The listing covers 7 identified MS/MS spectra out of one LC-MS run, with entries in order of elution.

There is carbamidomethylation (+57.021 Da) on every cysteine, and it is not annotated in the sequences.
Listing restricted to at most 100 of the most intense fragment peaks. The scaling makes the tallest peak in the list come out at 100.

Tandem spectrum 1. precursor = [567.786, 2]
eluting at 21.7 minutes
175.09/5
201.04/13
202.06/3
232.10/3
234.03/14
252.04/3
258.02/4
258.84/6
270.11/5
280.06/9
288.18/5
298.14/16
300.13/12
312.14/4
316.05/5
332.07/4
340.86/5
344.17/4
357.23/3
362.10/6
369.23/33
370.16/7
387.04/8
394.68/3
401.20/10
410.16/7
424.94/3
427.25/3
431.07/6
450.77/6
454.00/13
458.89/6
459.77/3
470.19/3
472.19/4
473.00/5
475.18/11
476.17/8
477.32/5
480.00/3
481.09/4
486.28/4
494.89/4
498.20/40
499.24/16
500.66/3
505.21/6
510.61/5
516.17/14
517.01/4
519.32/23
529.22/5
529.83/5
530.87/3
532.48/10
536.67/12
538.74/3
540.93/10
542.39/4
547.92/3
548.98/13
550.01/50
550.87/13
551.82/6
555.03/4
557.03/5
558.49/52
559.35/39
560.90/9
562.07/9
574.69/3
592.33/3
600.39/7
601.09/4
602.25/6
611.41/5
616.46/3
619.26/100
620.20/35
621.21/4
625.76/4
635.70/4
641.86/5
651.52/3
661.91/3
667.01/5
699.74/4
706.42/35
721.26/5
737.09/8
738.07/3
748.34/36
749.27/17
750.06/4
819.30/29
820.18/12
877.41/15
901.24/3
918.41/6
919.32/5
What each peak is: 234.03 [y2 +SK]; 362.10 [y3 +Q]; 475.18 [y4 +L]; 619.26 [y6 +GS]; 748.34 [y7 +E]; 819.30 [y8 +A]; 918.41 [y9 +V]; 316.05 [b3 +ESV]; 387.04 [b4 +A]; 516.17 [b5 +E]; 602.25 [y6-NH3]; 401.20 [y8-H2O^2+]; 298.14 [b3-H2O]; 498.20 [b5-H2O]; 558.49 [prec-H2O^2+]; 499.24 [b5-H2O M+1]; 517.01 [b5 M+1]; 620.20 [y6 M+1]; 749.27 [y7 M+1]; 820.18 [y8 M+1]
Best candidate: ESVAEGSLQSK
Estimated probability: 0.99
Other contenders: none close
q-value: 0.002

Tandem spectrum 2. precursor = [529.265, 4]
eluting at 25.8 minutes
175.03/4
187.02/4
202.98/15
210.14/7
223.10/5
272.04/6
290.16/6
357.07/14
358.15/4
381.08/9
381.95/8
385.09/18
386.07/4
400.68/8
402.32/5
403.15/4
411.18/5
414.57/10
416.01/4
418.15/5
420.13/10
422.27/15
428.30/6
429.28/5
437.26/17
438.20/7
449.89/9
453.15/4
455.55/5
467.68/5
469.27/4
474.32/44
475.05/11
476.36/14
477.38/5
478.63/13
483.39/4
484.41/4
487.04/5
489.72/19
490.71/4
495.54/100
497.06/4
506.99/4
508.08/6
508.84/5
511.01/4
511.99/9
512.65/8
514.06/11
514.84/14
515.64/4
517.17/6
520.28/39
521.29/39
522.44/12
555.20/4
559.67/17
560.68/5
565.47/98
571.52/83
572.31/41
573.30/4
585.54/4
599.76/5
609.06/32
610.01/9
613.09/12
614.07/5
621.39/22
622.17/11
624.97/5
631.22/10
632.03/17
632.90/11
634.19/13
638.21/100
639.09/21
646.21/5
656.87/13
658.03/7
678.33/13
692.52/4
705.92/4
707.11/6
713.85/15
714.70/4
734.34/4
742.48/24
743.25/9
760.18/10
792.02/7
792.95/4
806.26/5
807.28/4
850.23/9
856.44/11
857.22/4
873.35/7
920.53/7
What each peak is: 514.84 [y9^2+]; 621.39 [y11^2+ +VN]; 713.85 [y13^2+ +NA]; 476.36 [y13^3+]; 742.48 [y14^2+ +G]; 495.54 [y14^3+]; 792.02 [y15^2+ +V]; 609.06 [y17^3+ +LE]; 638.21 [y18^3+ +S]; 202.98 [b2 +SD]; 290.16 [b3 +S]; 631.22 [b6 +LEV]; 873.35 [b9 +GNA]; 385.09 [b4-H2O]; 175.03 [a2]; 571.52 [y16^3+ or y10^2+]; 856.44 [y16^2+ or b9-NH3]; 386.07 [b4-H2O M+1]
Best candidate: SDSLEVGNAVNPKPSDNDKK
Estimated probability: 0.99
Other contenders: none close
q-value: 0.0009

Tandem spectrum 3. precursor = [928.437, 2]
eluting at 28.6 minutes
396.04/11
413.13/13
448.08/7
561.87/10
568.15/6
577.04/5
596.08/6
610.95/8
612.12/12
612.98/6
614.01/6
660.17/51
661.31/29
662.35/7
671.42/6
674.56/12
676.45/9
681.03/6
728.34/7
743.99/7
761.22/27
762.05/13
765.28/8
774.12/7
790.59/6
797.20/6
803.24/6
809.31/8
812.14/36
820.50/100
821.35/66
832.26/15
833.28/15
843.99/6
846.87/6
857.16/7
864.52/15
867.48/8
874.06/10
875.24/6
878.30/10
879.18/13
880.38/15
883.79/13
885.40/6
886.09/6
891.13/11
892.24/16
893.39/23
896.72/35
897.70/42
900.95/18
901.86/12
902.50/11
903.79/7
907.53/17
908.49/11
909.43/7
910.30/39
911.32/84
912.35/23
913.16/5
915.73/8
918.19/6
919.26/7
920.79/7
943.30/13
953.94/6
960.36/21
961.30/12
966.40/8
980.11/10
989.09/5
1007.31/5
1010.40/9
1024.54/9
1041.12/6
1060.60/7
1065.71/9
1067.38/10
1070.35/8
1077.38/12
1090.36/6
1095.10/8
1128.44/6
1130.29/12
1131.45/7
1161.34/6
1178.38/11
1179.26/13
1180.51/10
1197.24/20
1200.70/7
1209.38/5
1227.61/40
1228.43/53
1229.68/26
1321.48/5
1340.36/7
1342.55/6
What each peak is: 448.08 [y4]; 660.17 [y6 +PD]; 761.22 [y7 +T]; 832.26 [y8 +A]; 960.36 [y9 +Q]; 1227.61 [y12 +PGL]; 728.34 [y14^2+ +NN]; 820.50 [y16^2+ +PS]; 943.30 [y9-NH3]; 612.12 [b6-NH3]; 765.28 [b8-H2O]; 878.30 [b9-H2O]; 879.18 [b9-NH3]; 1007.31 [b10-NH3]; 1077.38 [b11-H2O]; 1178.38 [b12-H2O]; 1067.38 [a11]; 612.98 [b6-NH3 M+1]; 661.31 [y6 M+1]; 762.05 [y7 M+1]; 961.30 [y9 M+1]
Best candidate: ESPSNNPGLQATPDEATK
Estimated probability: 0.99
Other contenders: none close
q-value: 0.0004

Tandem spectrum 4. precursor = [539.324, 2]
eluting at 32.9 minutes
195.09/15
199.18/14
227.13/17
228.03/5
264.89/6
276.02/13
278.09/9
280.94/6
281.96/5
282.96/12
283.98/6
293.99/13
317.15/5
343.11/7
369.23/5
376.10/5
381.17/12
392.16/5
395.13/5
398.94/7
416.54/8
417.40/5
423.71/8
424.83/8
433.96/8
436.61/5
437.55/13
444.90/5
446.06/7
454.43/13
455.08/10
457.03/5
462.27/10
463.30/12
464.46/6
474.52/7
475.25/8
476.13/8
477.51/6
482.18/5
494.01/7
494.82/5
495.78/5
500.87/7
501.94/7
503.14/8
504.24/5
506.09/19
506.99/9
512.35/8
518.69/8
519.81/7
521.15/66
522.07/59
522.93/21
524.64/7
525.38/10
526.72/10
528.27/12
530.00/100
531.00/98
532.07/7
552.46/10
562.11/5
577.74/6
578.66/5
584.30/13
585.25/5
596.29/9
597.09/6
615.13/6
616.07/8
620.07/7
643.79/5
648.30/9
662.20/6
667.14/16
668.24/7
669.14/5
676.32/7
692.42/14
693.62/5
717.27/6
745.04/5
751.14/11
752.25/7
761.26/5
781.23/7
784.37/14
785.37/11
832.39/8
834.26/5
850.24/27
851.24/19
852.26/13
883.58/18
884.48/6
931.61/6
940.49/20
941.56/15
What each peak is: 317.15 [y3 +AVK]; 584.30 [y6 +PAV]; 784.37 [y8 +SI]; 883.58 [y9 +V]; 940.49 [y10 +G]; 195.09 [b2 +HG]; 293.99 [b3 +V]; 381.17 [b4 +S]; 662.20 [b7 +IPA]; 761.26 [b8 +V]; 832.39 [b9 +A]; 931.61 [b10 +V]; 276.02 [b3-H2O]; 476.13 [b5-H2O]; 530.00 [prec-H2O^2+]; 585.25 [y6 M+1]; 884.48 [y9 M+1]; 941.56 [y10 M+1]
Best candidate: HGVSIPAVAVK
Estimated probability: 0.99
Other contenders: none close
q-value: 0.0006

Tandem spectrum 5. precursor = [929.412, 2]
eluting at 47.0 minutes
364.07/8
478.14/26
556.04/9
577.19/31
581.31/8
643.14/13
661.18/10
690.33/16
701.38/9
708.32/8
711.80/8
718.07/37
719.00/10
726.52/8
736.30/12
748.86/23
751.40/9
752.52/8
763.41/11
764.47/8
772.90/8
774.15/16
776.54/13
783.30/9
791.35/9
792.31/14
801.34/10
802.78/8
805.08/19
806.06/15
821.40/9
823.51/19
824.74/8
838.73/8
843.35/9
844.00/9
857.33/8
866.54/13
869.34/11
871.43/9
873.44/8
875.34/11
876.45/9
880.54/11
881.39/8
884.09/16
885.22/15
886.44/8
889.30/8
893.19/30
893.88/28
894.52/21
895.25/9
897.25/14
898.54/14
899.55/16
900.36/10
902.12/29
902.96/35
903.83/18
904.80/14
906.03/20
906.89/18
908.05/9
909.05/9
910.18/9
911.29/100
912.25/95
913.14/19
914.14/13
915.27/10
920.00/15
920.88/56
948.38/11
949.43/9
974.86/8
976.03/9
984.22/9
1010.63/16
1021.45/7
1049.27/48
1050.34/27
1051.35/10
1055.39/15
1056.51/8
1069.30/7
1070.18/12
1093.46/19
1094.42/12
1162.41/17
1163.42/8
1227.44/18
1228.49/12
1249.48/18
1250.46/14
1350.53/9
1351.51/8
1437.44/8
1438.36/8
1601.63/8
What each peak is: 364.07 [y3 +CGK]; 478.14 [y4 +N]; 577.19 [y5 +V]; 690.33 [y6 +I]; 1049.27 [y9 +DED]; 1162.41 [y10 +I]; 1249.48 [y11 +S]; 1350.53 [y12 +T]; 1437.44 [y13 +S]; 791.35 [b7-H2O]; 792.31 [b7-NH3]; 1050.34 [y9 M+1]; 1163.42 [y10 M+1]; 1250.46 [y11 M+1]; 1351.51 [y12 M+1]; 1438.36 [y13 M+1]
Best candidate: QEYSTSIDEDIVNCGK
Estimated probability: 0.99
Other contenders: none close
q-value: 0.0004

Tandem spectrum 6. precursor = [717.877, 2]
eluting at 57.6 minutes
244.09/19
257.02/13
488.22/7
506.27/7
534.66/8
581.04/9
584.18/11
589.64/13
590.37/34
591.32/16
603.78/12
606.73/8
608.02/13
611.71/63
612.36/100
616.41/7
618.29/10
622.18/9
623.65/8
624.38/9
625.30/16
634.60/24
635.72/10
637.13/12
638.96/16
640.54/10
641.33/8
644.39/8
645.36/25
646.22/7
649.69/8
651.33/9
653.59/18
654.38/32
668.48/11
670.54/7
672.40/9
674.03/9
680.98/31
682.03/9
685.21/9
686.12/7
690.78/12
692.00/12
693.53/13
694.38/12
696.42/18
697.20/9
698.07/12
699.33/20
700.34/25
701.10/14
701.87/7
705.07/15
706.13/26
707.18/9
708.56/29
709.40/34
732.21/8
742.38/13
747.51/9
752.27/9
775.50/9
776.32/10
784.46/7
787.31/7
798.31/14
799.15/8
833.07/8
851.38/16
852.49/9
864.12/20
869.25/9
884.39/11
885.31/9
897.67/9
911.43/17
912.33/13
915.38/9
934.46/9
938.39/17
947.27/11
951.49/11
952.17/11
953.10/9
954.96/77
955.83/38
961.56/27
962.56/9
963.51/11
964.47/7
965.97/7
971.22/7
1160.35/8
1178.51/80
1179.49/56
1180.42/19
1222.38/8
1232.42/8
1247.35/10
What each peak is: 488.22 [y4]; 651.33 [y5 +Y]; 851.38 [y7 +TV]; 1178.51 [y10 +PTE]; 257.02 [b3 +GAQ]; 584.18 [b6 +PTE]; 685.21 [b7 +T]; 784.46 [b8 +V]; 852.49 [y7 M+1]; 1179.49 [y10 M+1]
Best candidate: GAQPTETVYDILK
Estimated probability: 0.95
Other contenders: none close
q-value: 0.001

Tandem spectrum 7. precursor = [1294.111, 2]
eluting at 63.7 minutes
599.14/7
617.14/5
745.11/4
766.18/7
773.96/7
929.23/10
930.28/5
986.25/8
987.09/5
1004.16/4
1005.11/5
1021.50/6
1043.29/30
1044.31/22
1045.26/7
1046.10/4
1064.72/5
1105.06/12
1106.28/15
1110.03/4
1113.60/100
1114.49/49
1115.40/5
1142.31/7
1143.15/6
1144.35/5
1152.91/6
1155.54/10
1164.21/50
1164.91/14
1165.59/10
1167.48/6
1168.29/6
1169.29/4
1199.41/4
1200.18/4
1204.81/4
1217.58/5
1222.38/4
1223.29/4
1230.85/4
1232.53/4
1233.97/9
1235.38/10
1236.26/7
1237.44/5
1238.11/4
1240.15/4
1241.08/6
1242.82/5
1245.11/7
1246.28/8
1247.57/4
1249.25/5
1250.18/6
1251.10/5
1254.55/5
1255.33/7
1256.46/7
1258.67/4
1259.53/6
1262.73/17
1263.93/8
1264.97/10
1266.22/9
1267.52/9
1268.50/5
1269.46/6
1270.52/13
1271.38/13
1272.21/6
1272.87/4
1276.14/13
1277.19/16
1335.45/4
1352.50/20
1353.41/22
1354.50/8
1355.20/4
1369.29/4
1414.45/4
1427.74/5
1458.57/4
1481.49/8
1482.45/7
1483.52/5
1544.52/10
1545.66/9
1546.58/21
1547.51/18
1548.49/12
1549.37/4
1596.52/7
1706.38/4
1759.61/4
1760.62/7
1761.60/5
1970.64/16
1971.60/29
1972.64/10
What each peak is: 766.18 [y6]; 929.23 [y7 +Y]; 1043.29 [y8 +N]; 1142.31 [y9 +V]; 1255.33 [y10 +L]; 1352.50 [y11 +P]; 1481.49 [y12 +E]; 1596.52 [y13 +D]; 1759.61 [y14 +Y]; 1970.64 [y16 +PN]; 986.25 [y16^2+]; 1113.60 [y19^2+ +PSA]; 1164.21 [y20^2+ +T]; 617.14 [b6]; 1106.28 [b10]; 1235.38 [b11 +E]; 1544.52 [b14 +PLV]; 1335.45 [y11-NH3]; 599.14 [b6-H2O]; 930.28 [y7 M+1]; 1044.31 [y8 M+1]; 1143.15 [y9 M+1]; 1236.26 [b11 M+1]; 1256.46 [y10 M+1]; 1482.45 [y12 M+1]; 1545.66 [b14 M+1]
Best candidate: FITPSAPNYDEPLVNYNQDAYR
Estimated probability: 0.99
Other contenders: none close
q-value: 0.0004

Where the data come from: Proteolysis: trypsin. The peptide ions were fragmented by CID. The fragment scans are low resolution (about ±0.5 m/z).